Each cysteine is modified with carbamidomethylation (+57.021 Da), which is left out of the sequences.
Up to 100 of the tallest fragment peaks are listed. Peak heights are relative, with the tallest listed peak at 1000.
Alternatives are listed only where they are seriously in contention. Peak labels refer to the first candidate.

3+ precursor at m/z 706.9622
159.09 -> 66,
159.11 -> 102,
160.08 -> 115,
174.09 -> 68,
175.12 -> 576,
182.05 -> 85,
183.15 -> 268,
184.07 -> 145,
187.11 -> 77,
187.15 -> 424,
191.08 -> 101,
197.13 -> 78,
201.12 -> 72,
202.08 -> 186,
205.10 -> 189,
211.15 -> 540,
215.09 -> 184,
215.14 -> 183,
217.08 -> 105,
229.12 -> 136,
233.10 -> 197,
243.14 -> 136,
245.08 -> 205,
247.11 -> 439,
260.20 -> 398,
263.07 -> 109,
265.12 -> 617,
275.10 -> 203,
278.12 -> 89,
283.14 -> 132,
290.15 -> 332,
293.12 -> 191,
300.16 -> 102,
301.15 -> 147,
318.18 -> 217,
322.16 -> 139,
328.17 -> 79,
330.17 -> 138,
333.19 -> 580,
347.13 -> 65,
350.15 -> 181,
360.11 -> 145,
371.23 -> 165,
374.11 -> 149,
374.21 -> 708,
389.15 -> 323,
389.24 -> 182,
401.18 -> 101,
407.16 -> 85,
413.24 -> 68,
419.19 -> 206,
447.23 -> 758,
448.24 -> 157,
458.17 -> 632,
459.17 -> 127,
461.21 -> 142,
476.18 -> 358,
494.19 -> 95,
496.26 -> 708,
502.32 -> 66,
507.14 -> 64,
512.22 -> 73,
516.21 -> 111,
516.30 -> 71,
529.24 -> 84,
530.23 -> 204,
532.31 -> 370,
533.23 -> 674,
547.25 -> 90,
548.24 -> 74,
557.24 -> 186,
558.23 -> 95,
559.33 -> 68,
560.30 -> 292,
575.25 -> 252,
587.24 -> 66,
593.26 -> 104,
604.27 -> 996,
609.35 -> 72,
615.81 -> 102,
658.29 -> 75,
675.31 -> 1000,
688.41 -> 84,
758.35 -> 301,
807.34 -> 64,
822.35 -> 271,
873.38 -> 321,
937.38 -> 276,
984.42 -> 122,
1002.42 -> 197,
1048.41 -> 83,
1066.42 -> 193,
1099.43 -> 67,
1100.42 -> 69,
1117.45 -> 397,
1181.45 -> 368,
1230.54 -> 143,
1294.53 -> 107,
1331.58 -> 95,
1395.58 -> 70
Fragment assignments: y1 = 175.12, a2 = 265.12, b2-H2O = 275.10, int. NSV-H2O = 283.14, y2 = 290.15, b2 = 293.12, int. NSV = 301.15, int. TLD = 330.17, int. DED = 360.11, b3-H2O = 389.15, y3-H2O = 401.18, b3 = 407.16, y3 = 419.19, int. MTLD = 461.21, b4-H2O = 476.18, b4 = 494.19, int. DEDM[+15.9949] = 507.14, y4-NH3 = 516.21, y4 = 533.23, b5-H2O = 575.25, y5-NH3 = 587.24, b5 = 593.26, y5 = 604.27, y6-NH3 = 658.29, y6 = 675.31, y7-CH4SO = 758.35, b7-H2O = 807.34, y7 = 822.35, y8-CH4SO = 873.38, y8 = 937.38, y9-CH4SO = 1002.42, y9-H2O = 1048.41, y9 = 1066.42, y10-CH4SO = 1117.45, y10 = 1181.45, y11-CH4SO = 1230.54, y11 = 1294.53, y12-CH4SO = 1331.58, y12 = 1395.58
Assignment: EYNSVMTLDEDM[+15.9949]AANEDR (prob. 99%)
Modified residues: oxidation on M12
Calculated mass: 2117.8518 Da
Precursor error: +6.1 ppm
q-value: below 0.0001
Residues the ladder does not order: E1-Y2

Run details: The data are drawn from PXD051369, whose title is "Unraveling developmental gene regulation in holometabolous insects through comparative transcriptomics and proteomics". Source species: Bombyx mori. Conditions of this sample: material: whole animal; time: egg, freshly laid (white); stage: egg. Proteins were digested with trypsin. Spectra from Orbitrap Exploris 480, fragmentation method HCD.